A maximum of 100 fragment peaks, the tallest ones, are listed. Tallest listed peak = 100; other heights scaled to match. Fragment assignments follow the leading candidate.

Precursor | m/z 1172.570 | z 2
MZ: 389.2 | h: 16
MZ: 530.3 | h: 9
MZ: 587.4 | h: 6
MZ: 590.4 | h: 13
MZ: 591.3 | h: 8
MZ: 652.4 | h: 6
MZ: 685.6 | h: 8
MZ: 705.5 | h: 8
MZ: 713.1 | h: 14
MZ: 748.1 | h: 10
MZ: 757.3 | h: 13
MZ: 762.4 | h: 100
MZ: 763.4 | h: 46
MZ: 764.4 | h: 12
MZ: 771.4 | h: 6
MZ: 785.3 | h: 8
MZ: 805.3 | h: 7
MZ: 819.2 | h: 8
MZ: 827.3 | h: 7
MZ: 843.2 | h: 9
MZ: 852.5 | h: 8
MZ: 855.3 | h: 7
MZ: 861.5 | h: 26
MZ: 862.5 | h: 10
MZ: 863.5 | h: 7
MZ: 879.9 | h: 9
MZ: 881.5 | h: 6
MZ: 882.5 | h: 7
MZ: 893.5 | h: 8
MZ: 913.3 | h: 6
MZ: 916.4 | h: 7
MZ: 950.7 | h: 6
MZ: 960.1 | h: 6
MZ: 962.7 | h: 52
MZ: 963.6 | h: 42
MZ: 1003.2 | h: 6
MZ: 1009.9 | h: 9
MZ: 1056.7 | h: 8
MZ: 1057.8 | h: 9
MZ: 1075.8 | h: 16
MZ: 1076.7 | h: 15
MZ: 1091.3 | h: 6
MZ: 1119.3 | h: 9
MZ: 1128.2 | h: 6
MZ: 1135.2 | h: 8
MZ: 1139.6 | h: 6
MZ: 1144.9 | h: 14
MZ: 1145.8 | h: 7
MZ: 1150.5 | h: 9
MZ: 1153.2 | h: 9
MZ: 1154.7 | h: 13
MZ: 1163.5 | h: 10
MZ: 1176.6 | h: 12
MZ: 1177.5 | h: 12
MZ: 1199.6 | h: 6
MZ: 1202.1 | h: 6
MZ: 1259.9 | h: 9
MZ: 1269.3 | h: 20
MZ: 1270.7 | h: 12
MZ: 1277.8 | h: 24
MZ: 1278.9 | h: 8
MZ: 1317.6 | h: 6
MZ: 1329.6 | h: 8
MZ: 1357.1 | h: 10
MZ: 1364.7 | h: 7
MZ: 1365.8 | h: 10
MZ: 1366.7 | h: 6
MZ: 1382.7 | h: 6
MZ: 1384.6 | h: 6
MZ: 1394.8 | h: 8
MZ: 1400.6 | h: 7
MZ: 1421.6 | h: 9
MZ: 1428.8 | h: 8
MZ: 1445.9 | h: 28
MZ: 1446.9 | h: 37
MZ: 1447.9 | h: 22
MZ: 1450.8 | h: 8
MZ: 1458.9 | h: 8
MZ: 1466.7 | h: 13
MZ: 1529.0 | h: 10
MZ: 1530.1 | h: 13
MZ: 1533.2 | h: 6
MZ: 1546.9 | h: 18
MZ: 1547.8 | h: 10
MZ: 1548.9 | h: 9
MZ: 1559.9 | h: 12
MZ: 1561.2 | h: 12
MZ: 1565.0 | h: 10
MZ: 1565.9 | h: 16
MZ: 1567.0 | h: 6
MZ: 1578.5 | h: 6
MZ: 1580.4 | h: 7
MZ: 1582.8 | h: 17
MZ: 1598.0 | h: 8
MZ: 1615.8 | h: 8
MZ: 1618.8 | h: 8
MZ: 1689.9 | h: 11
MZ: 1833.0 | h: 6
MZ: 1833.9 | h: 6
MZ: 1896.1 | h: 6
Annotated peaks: 590.4 y5, 705.5 y6, 762.4 y7, 861.5 y8, 962.7 y9, 1075.8 y10, 1176.6 y11, 1277.8 y12, 1445.9 y14, 1559.9 y15, 1009.9 y19^2+, 1091.3 y20^2+, 785.3 b6, 1382.7 b12, 1582.8 b14, 1428.8 y14-NH3, 881.5 b7-H2O, 882.5 b7-NH3, 1150.5 b10-H2O, 1364.7 b12-H2O, 1466.7 b13-NH3, 1565.9 b14-NH3, 757.3 a6, 1163.5 precursor-H2O^2+, 763.4 y7 isotope, 862.5 y8 isotope, 1278.9 y12 isotope, 1567.0 b14-NH3 isotope
Top hit: YYTVEENPATTLTVGN(deam)WSGLK (0.95)
Molecular formula: C106H158N24O36; Calculated mass: 2343.1271 Da; Bond coverage: 12 of 20; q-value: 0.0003; Measured neutral mass: 2343.125 Da

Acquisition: Sample source (organism): Cutibacterium granulosum DSM 20700. Protease: trypsin. For these measurements the instrument was Orbitrap Fusion Lumos and fragmentation was done by CID. Fragment m/z values are accurate only to about 0.5.